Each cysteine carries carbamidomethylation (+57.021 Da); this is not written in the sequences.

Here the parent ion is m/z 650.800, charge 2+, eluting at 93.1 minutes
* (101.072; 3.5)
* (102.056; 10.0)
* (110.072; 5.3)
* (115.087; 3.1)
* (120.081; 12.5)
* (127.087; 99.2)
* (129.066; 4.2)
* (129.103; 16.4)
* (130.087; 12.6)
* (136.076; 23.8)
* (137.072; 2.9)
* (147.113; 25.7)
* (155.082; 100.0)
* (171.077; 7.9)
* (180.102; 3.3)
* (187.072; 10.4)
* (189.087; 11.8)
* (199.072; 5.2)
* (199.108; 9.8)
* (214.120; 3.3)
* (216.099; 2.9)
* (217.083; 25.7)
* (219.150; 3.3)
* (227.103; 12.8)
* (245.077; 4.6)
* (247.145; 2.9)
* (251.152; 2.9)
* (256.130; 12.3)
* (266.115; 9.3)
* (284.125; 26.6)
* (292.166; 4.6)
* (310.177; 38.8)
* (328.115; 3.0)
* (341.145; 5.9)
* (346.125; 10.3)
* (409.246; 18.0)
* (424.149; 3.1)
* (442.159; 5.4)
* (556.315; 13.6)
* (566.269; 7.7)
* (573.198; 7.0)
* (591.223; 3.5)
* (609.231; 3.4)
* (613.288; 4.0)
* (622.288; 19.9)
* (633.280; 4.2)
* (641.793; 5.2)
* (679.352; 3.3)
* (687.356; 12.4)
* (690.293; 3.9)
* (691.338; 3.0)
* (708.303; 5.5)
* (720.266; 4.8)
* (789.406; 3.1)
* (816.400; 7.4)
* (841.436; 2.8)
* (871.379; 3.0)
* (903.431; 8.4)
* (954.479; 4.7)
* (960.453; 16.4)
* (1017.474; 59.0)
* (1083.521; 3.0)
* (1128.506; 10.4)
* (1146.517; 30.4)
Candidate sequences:
- GPEGGSEMFVYK | 99%
Elemental formula: C58H85N13O19S; Calculated mass: 1299.5805 Da; Share of listed intensity explained: 85%; Bond coverage: 11 of 11; From protein: Rho guanine nucleotide exchange factor 40 (ARHGEF40, Q8TER5); Residues: 1305-1316; Taxon: Homo sapiens; Stretches of unproven order: none
Fragment assignments:
y1 147.113
y2 310.177
y3 409.246
y4 556.315
y5 687.356
y6 816.400
y7 903.431
y8 960.453
y9 1017.474
y10 1146.517
y11²⁺ 622.288
b2 155.082
b3 284.125
b4 341.145
y1-H2O 129.103
y1-NH3 130.087
y2-H2O 292.166
y10-H2O 1128.506
y11-H2O²⁺ 613.288
b2-H2O 137.072
b3-H2O 266.115
a2 127.087
a3 256.130
parent-H2O²⁺ 641.793
int(EG) 187.072
int(SE-CO) 189.087
int(SE-H2O) 199.072
int(PE-CO) 199.108
int(SE) 217.083
int(FV-CO) 219.150
int(PE) 227.103
int(FV) 247.145
imm E 102.056
imm F 120.081
imm Y 136.076

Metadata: The sample comes from Homo sapiens. The sample: material: colorectal tissue, microdissected cells (FFPE); clinical group: adenoma. The enzyme used for digestion was trypsin. MS2 fragmentation method: HCD.